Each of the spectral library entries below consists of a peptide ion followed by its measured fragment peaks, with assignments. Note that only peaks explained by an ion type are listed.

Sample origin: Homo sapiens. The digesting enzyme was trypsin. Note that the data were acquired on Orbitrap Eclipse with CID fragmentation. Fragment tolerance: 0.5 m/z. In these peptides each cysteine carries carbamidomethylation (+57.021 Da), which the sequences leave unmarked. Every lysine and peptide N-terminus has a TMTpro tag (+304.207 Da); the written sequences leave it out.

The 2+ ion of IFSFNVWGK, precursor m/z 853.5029
418.33 Th, 43 = b1;
451.29 Th, 64 = y1;
508.35 Th, 65 = y2;
548.36 Th, 24 = b2-NH3;
565.37 Th, 28 = b2;
652.48 Th, 24 = b3;
694.47 Th, 100 = y3;
695.35 Th, 32 = y3 isotope;
793.58 Th, 23 = y4;
907.54 Th, 24 = y5;
913.52 Th, 36 = b5;
1012.64 Th, 83 = b6;
1013.72 Th, 63 = b6 isotope;
1054.69 Th, 22 = y6;
1141.69 Th, 34 = y7;
1142.75 Th, 26 = y7 isotope;
1198.73 Th, 40 = b7;
1199.78 Th, 31 = b7 isotope;
1288.75 Th, 65 = y8;
1289.74 Th, 47 = y8 isotope
Est. probability: 99%

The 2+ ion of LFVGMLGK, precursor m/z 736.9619
390.31 Th, 12 = a1;
418.34 Th, 55 = b1;
451.30 Th, 38 = y1;
508.41 Th, 76 = y2;
565.41 Th, 54 = b2;
621.48 Th, 41 = y3;
636.50 Th, 12 = a3;
664.47 Th, 80 = b3;
727.89 Th, 26 = p-H2O++;
752.50 Th, 12 = y4;
809.56 Th, 100 = y5;
810.59 Th, 21 = y5 isotope;
908.59 Th, 44 = y6;
909.72 Th, 19 = y6 isotope;
965.66 Th, 57 = b6;
1022.63 Th, 18 = b7;
1055.64 Th, 89 = y7;
1056.62 Th, 19 = y7 isotope
Est. probability: 99%

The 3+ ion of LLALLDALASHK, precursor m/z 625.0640
294.72 Th, 31 = y2++;
338.35 Th, 25 = y3++;
373.77 Th, 23 = y4++;
451.33 Th, 94 = y1;
452.30 Th, 13 = y1 isotope;
465.87 Th, 56 = y6++;
472.30 Th, 43 = b6++;
507.92 Th, 100 = b7++;
531.48 Th, 11 = b2;
564.48 Th, 44 = b8++;
588.40 Th, 79 = y2;
589.40 Th, 16 = y2 isotope;
600.06 Th, 18 = b9++;
602.49 Th, 42 = b3;
619.12 Th, 18 = p-H2O+++;
675.46 Th, 86 = y3;
676.51 Th, 15 = y3 isotope;
703.10 Th, 44 = b11-H2O++;
711.91 Th, 18 = b11++;
715.56 Th, 64 = b4;
716.60 Th, 15 = b4 isotope;
746.47 Th, 54 = y4;
747.47 Th, 10 = y4 isotope;
828.64 Th, 14 = b5;
943.65 Th, 51 = b6;
944.68 Th, 14 = b6 isotope;
1014.72 Th, 37 = b7;
1015.69 Th, 11 = b7 isotope;
1127.78 Th, 18 = b8;
1198.82 Th, 18 = b9;
1285.87 Th, 13 = b10
Est. probability: 99%

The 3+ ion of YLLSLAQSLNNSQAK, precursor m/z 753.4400
451.36 Th, 61 = y1;
522.36 Th, 34 = y2;
591.02 Th, 13 = b8++;
638.55 Th, 37 = b9-H2O++ or y9-H2O++;
650.38 Th, 27 = y3;
651.47 Th, 14 = y3 isotope;
805.15 Th, 53 = b12++;
851.59 Th, 21 = y5;
904.71 Th, 100 = b14++;
965.55 Th, 32 = y6
Est. probability: 99%

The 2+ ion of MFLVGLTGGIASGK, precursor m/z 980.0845
436.24 Th, 15 = b1;
451.28 Th, 54 = y1;
508.35 Th, 15 = y2;
555.33 Th, 100 = a2;
583.31 Th, 31 = b2;
595.35 Th, 19 = y3;
666.48 Th, 41 = y4;
667.43 Th, 19 = y4 isotope;
696.46 Th, 54 = b3;
795.50 Th, 92 = b4;
796.52 Th, 45 = b4 isotope;
852.55 Th, 20 = b5;
893.62 Th, 33 = y7;
894.56 Th, 18 = y7 isotope;
994.60 Th, 28 = y8;
1066.61 Th, 37 = b7;
1164.70 Th, 75 = y10;
1165.69 Th, 51 = y10 isotope;
1180.64 Th, 19 = b9;
1263.73 Th, 38 = y11;
1264.74 Th, 20 = y11 isotope;
1293.88 Th, 29 = b10;
1294.75 Th, 26 = b10 isotope;
1524.00 Th, 19 = y13;
1524.93 Th, 22 = y13 isotope
Est. probability: 99%